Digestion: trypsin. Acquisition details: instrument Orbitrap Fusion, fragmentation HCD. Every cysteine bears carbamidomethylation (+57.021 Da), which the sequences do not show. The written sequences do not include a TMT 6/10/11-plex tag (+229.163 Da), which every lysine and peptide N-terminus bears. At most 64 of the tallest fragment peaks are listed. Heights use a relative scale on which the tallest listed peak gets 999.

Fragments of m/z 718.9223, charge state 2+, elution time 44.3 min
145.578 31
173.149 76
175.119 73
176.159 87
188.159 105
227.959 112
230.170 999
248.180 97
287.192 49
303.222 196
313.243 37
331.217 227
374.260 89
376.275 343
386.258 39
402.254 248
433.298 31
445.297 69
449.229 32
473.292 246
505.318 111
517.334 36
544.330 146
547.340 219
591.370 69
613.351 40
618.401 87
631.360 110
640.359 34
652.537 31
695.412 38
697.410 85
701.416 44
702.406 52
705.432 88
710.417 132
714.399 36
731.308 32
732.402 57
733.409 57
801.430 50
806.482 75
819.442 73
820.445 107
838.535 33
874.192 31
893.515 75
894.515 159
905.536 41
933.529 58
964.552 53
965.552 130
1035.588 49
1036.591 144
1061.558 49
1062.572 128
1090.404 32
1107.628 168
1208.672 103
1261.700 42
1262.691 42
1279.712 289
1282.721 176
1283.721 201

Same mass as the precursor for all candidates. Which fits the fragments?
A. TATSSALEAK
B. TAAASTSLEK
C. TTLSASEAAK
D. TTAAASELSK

The answer is B, TAAASTSLEK.

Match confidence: confident
Fragment assignments: 376.28: y1; 505.32: y2; 618.40: y3; 705.43: y4; 806.48: y5; 893.52: y6; 964.55: y7; 1035.59: y8; 331.22: b1; 402.25: b2; 473.29: b3; 544.33: b4; 631.36: b5; 732.40: b6; 819.44: b7; 1061.56: b9; 613.35: b5-H2O; 714.40: b6-H2O; 801.43: b7-H2O; 303.22: a1; 374.26: a2; 445.30: a3; 230.17: whole tag